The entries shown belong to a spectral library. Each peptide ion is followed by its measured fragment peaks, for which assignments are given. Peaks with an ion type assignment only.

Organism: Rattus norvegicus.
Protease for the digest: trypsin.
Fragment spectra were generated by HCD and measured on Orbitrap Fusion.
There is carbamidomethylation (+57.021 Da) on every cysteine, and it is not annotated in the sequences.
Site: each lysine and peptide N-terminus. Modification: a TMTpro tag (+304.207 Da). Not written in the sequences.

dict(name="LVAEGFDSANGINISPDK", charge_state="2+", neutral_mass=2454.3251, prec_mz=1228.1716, mz=[120.081, 285.156, 305.214, 315.166, 390.303, 418.298, 451.320, 489.371, 517.367, 549.320, 566.346, 588.404, 645.388, 663.399, 689.451, 717.446, 732.421, 750.431, 774.467, 863.515, 893.541, 921.536, 977.558, 1036.563, 1090.641, 1105.585, 1123.594, 1147.665, 1166.639, 1194.631, 1308.676, 1365.696, 1450.793, 1478.781, 1575.802, 1592.818, 1705.904], intensity=[3, 3, 40, 3, 31, 93, 78, 8, 64, 2, 5, 37, 3, 100, 7, 37, 3, 70, 12, 12, 7, 8, 19, 24, 4, 2, 11, 7, 3, 9, 7, 10, 3, 6, 2, 5, 3], label=["imm(F)", "int. NGI", "cleaved tag", "int. NIS", "a1", "b1", "y1", "a2", "b2", "y2-NH3", "y2", "b3", "y3-H2O", "y3", "a4", "b4", "y4-H2O", "y4", "b5", "y5", "a6", "b6", "y6", "b7", "y7", "b8-H2O", "b8", "y8", "a9", "b9", "b10", "b11", "a12", "b12", "b13-NH3", "b13", "b14"])
Match probability: 0.99

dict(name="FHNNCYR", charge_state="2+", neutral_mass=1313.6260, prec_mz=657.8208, mz=[136.076, 158.092, 175.119, 305.215, 321.156, 338.183, 366.153, 389.124, 409.217, 424.288, 432.182, 452.283, 481.185, 489.233, 498.213, 526.182, 561.346, 589.341, 595.230, 612.255, 648.816, 703.386, 709.272, 726.298, 846.331, 863.357, 977.457], intensity=[16, 25, 89, 42, 16, 13, 18, 24, 52, 57, 18, 100, 16, 32, 19, 18, 15, 33, 39, 38, 15, 18, 46, 62, 49, 82, 15], label=["imm(Y)", "y1-NH3", "y1", "cleaved tag", "y2-NH3", "y2", "int. HNN", "int. NNC", "b4 2+", "a1", "y6 2+", "b1", "y3-NH3", "b5 2+", "y3", "int. HNNC", "a2", "b2", "y4-NH3", "y4", "prec-H2O 2+", "b3", "y5-NH3", "y5", "y6-NH3", "y6", "b5"])
Match probability: 0.99